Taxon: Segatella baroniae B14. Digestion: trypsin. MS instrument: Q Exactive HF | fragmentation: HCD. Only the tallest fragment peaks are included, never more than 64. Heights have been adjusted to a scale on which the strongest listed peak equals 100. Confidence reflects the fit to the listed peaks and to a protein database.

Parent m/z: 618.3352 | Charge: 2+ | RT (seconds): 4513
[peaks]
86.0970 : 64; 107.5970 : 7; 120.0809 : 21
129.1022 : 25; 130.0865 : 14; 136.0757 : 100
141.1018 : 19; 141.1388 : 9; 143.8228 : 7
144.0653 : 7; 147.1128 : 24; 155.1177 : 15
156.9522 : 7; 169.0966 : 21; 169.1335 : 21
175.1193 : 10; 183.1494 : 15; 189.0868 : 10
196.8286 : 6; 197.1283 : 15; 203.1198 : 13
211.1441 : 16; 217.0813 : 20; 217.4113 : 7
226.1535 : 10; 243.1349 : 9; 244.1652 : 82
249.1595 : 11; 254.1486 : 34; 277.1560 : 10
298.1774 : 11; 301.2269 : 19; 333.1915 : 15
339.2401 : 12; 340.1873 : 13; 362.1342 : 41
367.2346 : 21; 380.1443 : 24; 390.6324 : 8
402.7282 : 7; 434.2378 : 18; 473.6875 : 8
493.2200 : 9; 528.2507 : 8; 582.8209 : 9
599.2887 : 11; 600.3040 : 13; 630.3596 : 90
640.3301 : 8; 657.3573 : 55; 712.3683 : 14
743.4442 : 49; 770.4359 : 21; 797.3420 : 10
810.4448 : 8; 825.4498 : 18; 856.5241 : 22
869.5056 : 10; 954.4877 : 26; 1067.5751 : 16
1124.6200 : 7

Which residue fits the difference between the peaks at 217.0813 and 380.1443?
Taking the difference yields 163.0630, in agreement with tyrosine (Y), residue mass 163.0633.

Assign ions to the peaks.
147.1128 y1 | 333.1915 y2 | 434.2378 y3 | 630.3596 y5 | 743.4442 y6 | 856.5241 y7 | 217.0813 b2 | 380.1443 b3 | 129.1022 y1-H2O | 130.0865 y1-NH3 | 362.1342 b3-H2O | 189.0868 a2 | 169.1335 internal-PV-CO | 183.1494 internal-LP-CO | 197.1283 internal-PV | 211.1441 internal-LP | 249.1595 internal-YL-CO | 277.1560 internal-YL | 298.1774 internal-PVT | 86.0970 Imm-L/I | 136.0757 Imm-Y

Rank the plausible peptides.
DTYLLPVTWK (99%)